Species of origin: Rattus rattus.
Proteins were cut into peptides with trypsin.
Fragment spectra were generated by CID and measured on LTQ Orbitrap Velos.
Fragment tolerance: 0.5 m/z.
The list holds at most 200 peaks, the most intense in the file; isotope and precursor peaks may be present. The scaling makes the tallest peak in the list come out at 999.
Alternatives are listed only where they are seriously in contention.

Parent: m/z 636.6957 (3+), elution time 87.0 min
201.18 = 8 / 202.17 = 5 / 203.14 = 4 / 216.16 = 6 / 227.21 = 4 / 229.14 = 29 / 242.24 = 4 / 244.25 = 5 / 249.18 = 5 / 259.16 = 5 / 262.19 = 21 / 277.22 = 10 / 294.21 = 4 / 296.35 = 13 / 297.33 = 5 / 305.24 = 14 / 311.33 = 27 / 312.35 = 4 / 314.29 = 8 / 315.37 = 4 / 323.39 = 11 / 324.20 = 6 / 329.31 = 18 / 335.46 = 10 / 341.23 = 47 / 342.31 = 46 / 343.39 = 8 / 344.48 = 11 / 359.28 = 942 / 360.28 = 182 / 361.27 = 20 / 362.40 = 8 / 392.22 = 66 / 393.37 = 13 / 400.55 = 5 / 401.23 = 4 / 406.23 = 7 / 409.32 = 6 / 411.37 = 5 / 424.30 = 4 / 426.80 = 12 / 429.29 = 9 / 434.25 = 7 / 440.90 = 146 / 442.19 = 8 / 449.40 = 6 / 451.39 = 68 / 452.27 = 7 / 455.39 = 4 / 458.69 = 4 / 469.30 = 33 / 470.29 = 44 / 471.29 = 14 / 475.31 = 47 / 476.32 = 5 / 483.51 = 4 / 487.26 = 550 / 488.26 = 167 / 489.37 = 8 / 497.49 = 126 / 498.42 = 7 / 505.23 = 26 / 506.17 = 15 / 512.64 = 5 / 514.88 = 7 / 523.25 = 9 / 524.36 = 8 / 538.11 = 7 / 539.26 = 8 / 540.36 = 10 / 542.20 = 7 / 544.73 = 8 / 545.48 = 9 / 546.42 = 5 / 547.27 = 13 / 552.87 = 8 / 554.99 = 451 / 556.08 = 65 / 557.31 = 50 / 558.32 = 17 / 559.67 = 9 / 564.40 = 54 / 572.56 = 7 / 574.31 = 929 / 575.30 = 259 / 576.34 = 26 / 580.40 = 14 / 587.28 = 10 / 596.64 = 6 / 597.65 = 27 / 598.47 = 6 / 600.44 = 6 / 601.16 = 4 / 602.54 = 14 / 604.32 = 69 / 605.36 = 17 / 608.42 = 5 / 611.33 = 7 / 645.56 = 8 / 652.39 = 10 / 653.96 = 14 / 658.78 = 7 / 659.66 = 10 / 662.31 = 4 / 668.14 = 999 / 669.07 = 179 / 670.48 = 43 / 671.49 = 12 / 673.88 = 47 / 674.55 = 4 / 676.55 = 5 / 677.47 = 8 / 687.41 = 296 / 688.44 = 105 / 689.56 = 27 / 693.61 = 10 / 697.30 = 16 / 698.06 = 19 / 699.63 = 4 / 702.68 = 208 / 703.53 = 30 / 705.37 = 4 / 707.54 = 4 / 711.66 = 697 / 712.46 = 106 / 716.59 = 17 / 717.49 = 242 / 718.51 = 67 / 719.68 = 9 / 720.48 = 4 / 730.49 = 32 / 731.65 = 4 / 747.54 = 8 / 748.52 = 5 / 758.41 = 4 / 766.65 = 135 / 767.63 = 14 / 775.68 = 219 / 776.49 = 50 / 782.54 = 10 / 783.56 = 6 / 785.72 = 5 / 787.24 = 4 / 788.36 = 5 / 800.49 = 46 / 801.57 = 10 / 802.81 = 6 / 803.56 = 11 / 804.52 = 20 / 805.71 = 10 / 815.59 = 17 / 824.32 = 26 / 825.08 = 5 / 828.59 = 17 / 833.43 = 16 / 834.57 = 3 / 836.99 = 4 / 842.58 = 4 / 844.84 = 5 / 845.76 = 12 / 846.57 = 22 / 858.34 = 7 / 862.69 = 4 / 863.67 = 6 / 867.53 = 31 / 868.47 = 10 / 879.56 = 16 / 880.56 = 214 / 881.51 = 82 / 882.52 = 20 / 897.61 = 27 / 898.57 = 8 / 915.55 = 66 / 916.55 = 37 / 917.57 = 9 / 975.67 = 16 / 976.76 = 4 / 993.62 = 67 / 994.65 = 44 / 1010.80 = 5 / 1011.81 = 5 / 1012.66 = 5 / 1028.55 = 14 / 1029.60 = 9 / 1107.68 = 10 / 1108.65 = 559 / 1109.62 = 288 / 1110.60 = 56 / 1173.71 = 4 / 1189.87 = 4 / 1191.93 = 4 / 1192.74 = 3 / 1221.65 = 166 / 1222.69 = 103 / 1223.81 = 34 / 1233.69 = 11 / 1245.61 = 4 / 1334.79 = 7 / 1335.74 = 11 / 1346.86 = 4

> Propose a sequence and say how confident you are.
- [iTRAQ8plex]-GLELYLDLLSQPSR (99%)

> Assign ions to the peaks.
668.14 [b9++] | 359.28 [y3+] | 574.31 [y5+] | 711.66 [b10++] | 1108.65 [b7+] | 487.26 [y4+] | 554.99 [b7++] | 687.41 [y6+] | 1109.62 [b7+ isotope] | 575.30 [y5+ isotope] | 717.49 [b4+] | 775.68 [b11++] | 880.56 [b5+] | 702.68 [b10-H2O++] | 360.28 [y3+ isotope] | 488.26 [y4+ isotope] | 1221.65 [b8+] | 440.90 [b5++] | 766.65 [b11-H2O++] | 497.49 [b6++] | 688.44 [y6+ isotope] | 1222.69 [b8+ isotope] | 881.51 [b5+ isotope] | 604.32 [b3+] | 993.62 [b6+] | 718.51 [b4+ isotope] | 915.55 [y8+] | 475.31 [b2+] | 341.23 [y3-H2O+] | 800.49 [y7+] | 994.65 [b6+ isotope] | 470.29 [y4-NH3+] | 670.48 [y6-NH3+] | 916.55 [y8+ isotope] | 469.30 [y4-H2O+] | 867.53 [b13++] | 262.19 [y2+] | 605.36 [b3+ isotope] | 471.29 [y4-NH3+ isotope] | 671.49 [y6-NH3+ isotope] | 801.57 [y7+ isotope] | 476.32 [b2+ isotope]

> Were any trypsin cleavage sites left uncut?
No.

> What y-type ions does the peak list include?
y2, y3, y4, y5, y6, y7 and y8.

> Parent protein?
Glutathione S-transferase theta-2 (Gstt2, P30713, Rattus norvegicus), residues 2 to 15.

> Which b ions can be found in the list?
b2, b3, b4, b5, b6, b7, b8, b9, b10, b11 and b13.